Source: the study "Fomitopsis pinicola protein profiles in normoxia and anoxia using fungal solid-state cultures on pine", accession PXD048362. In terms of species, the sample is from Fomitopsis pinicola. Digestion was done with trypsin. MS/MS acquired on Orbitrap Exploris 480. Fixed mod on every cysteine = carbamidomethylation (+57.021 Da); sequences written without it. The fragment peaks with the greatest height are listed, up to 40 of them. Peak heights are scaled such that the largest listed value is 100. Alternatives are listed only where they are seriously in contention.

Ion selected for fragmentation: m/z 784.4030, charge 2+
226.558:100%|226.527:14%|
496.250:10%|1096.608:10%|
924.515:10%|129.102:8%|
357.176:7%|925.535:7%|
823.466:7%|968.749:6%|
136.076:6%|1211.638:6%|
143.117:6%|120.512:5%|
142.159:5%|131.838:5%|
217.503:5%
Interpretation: AGIDDTATTLIYTGR
ID confidence: strong, 90%
Modified residues: none
Source protein: Uncharacterized protein (FOMPIDRAFT_1047406, S8EDH0)
Residues: 244-258
Measured neutral mass: 1566.791 Da
Annotation: 136.076: imm Y | 357.176: b4 | 496.250: y4 | 823.466: y7 | 924.515: y8 | 1096.608: y10 | 1211.638: y11